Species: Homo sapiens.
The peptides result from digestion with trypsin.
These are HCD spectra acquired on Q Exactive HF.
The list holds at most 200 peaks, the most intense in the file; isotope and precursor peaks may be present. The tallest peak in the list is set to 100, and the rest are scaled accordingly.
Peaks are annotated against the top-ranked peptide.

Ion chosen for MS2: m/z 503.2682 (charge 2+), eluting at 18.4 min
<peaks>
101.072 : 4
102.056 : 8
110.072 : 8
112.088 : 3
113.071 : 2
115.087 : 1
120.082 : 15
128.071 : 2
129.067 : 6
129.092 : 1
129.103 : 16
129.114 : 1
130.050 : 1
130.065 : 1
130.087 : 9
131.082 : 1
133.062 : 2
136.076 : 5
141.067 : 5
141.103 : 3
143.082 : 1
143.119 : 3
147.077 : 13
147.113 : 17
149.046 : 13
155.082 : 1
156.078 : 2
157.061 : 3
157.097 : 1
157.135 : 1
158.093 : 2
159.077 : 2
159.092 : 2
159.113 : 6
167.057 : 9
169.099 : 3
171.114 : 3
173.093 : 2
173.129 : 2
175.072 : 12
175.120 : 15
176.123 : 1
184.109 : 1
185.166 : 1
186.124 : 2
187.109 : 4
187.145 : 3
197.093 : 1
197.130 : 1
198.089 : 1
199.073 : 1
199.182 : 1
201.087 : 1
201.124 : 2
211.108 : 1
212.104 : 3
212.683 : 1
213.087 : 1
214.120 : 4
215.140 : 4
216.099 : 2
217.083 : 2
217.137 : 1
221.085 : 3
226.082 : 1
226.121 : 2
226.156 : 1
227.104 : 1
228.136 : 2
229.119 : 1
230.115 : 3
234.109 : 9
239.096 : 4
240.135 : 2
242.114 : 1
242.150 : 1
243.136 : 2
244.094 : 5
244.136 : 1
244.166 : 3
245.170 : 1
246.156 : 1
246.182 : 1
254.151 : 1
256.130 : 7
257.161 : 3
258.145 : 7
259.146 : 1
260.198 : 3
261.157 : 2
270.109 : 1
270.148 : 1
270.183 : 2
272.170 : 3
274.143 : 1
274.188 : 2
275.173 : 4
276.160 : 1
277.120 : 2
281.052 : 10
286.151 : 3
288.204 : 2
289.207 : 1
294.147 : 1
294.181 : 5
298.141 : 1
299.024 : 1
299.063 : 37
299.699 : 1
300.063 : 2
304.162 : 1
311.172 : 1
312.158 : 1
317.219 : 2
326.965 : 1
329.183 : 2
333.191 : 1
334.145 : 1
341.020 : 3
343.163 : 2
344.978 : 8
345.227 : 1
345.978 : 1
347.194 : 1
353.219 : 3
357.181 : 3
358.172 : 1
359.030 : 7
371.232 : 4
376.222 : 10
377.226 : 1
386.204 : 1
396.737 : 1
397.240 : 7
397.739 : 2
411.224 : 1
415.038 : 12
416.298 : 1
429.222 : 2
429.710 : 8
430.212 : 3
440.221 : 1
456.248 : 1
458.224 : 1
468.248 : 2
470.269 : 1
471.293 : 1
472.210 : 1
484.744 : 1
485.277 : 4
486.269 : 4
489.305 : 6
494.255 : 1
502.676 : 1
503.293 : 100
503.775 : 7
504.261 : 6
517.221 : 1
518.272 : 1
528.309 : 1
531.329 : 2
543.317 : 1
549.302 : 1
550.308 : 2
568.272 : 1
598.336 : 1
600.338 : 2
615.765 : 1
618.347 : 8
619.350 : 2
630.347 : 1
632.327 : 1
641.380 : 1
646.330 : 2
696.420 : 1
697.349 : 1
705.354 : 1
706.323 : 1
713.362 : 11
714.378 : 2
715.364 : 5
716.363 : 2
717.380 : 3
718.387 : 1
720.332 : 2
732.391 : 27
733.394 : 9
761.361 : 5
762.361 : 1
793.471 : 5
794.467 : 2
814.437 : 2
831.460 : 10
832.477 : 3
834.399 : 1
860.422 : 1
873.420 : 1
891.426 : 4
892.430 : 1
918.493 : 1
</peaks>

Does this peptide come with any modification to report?
No, nothing to report.

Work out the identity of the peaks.
147.113 -> y1 | 275.173 -> y2 | 376.222 -> y3 | 489.305 -> y4 | 618.347 -> y5 | 732.391 -> y6 | 831.460 -> y7 | 918.493 -> y8 | 175.072 -> b2 | 274.143 -> b3 | 129.103 -> y1-H2O | 130.087 -> y1-NH3 | 257.161 -> y2-H2O | 258.145 -> y2-NH3 | 471.293 -> y4-H2O | 600.338 -> y5-H2O | 714.378 -> y6-H2O | 715.364 -> y6-NH3 | 814.437 -> y7-NH3 | 157.061 -> b2-H2O | 256.130 -> b3-H2O | 147.077 -> a2 | 343.163 -> int VNE | 357.181 -> int NEL | 456.248 -> int VNEL | 458.224 -> int NELT | 101.072 -> Q immonium | 102.056 -> E immonium | 377.226 -> y3+i | 619.350 -> y5+i | 716.363 -> y6-NH3+i | 733.394 -> y6+i

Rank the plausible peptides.
SSVNELTQK
How sure: 99%
Alternatives: -

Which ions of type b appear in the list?
b2 and b3.

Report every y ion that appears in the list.
y1, y2, y3, y4, y5, y6, y7 and y8.

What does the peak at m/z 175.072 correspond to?
The ion at m/z 175.072 is b2, corresponding to the first 2 residues (SS), charge 1+.